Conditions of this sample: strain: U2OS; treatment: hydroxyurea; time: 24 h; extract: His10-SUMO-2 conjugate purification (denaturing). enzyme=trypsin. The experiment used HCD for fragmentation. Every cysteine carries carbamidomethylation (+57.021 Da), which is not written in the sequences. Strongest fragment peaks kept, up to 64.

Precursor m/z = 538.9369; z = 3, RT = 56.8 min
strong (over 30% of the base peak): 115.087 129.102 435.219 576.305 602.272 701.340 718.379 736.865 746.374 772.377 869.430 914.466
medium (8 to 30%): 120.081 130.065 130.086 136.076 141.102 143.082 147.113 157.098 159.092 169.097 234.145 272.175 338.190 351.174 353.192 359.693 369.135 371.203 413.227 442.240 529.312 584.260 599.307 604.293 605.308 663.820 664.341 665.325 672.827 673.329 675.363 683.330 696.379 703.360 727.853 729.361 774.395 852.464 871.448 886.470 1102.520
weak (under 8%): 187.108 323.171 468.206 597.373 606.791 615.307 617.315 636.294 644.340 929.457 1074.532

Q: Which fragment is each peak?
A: 147.113: y1 +K, 234.145: y2 +S, 371.203: y3 +H, 442.240: y4 +A, 602.272: y5 +C, 701.340: y6 +V, 351.174: y6 2+, 772.377: y7 +A, 869.430: y8 +P, 435.219: y8 2+, 736.865: y13 2+, 143.082: b1 +[Carbamyl]-V, 413.227: b4 +GGR, 599.307: b5 +W, 746.374: b6 +F, 914.466: b8 +PA, 129.102: y1-H2O, 130.086: y1-NH3, 353.192: y3-H2O, 584.260: y5-H2O, 683.330: y6-H2O, 727.853: y13-H2O 2+, 115.087: a1, 718.379: a6, 886.470: a8, 141.102: internal-PA-CO, 169.097: internal-PA, 369.135: internal-CAH, 468.206: internal-VCAH, 636.294: internal-PAVCAH, 120.081: immonium F, 159.092: immonium W

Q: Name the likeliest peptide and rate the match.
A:
  [Carbamyl]-VGGRWFPAVCAHSK 99%